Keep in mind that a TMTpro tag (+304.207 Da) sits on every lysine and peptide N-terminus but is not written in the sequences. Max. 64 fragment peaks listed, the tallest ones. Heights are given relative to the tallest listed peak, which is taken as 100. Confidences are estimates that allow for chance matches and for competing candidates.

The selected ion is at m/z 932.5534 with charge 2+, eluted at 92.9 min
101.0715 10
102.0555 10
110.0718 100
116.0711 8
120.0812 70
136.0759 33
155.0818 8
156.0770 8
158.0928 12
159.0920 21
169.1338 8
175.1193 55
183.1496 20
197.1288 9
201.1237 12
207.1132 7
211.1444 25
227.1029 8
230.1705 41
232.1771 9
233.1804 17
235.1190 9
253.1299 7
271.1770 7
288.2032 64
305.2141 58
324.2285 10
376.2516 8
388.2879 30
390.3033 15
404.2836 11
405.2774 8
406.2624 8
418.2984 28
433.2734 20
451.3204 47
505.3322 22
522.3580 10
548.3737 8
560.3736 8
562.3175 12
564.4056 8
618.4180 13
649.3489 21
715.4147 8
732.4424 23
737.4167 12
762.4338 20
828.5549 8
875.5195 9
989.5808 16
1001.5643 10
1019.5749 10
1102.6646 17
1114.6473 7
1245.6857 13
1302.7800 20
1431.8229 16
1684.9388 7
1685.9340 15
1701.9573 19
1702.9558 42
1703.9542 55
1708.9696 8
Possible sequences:
1. QESILGSIPLLSFR (secure)
Modified residues: only the fixed ones | Chemical formula: C79[13C]7H143N19[15N]2O24 | Cleavages seen: 8 of 13 | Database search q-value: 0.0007 | Taxon: Mus musculus
Assignments:
- immonium Q, 101.07
- immonium E, 102.06
- immonium F, 120.08
- y1-NH3+, 158.09
- y1+, 175.12
- cleaved tag, 305.21
- int(IPL), 324.23
- a1+, 405.28
- b1+, 433.27
- b2+, 562.32
- b3+, 649.35
- y6-NH3+, 715.41
- y6+, 732.44
- b4+, 762.43
- b5+, 875.52
- y9+, 989.58
- b7-H2O+, 1001.56
- b7+, 1019.57
- y10+, 1102.66
- b8-H2O+, 1114.65
- y12+, 1302.78
- y13+, 1431.82

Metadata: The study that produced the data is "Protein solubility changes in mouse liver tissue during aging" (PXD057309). In terms of species, the sample is from Mus musculus. Conditions of this sample: run type: fraction series; material: liver; fraction: 15. The digest was prepared with trypsin. The peptide ions were fragmented by HCD; the mass spectrometer was Orbitrap Exploris 480.